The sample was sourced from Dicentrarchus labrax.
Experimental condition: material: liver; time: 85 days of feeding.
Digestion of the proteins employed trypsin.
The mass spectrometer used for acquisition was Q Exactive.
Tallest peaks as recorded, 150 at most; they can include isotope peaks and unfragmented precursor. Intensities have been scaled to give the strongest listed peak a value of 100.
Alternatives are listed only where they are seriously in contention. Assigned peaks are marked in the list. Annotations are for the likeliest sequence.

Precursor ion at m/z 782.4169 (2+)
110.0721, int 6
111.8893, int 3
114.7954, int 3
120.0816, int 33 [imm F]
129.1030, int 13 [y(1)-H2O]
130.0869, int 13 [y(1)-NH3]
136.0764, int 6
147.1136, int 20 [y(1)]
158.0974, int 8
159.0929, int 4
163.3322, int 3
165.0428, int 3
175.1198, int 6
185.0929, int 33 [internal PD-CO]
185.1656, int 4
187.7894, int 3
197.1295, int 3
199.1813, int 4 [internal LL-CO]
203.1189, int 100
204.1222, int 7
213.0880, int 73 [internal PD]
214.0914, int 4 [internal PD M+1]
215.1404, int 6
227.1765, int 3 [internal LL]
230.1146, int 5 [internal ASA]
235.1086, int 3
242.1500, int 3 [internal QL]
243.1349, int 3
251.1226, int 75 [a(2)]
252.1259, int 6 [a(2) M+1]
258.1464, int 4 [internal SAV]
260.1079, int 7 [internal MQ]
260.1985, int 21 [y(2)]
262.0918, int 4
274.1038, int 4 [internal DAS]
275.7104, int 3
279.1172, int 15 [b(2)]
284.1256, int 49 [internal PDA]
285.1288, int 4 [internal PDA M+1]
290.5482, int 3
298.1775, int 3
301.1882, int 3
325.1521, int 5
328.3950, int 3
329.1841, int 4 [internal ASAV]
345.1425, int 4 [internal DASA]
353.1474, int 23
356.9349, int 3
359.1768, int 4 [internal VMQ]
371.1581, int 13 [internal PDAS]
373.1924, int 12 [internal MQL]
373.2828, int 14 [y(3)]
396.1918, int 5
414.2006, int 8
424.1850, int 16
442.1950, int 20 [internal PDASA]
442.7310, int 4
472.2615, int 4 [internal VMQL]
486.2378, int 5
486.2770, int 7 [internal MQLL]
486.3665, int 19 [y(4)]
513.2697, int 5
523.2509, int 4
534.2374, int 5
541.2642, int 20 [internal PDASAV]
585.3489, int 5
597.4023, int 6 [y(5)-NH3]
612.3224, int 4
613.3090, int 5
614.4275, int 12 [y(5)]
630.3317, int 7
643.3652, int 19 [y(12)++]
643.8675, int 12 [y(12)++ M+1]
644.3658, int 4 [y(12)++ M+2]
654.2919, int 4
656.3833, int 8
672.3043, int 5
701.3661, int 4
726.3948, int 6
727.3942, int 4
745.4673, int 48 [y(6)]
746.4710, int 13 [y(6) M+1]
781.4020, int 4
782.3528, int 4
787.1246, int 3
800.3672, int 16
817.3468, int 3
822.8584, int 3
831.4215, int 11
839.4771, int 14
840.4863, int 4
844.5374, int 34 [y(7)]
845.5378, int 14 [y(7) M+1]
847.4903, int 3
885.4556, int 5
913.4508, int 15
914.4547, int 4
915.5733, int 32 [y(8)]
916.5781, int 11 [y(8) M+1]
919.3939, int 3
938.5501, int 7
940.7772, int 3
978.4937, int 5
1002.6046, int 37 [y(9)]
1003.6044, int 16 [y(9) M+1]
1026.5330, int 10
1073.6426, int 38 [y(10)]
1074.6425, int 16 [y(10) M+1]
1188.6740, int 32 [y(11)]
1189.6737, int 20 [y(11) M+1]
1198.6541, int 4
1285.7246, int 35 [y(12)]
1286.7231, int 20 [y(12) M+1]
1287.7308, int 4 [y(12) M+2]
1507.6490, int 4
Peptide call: FMPDASAVMQLLLK
Estimated probability: 99%
Modifications: none
Elemental formula: C71H118N16O19S2
Monoisotopic mass: 1562.8201 Da
Backbone bonds with an ion: 12 of 13
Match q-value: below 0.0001
Source protein: Importin-5 (kpnb3, A0A8C4IUE8)
Location: 569-582
Observed mass: 1562.819 Da
Order not fixed by the main ion series: F1-M2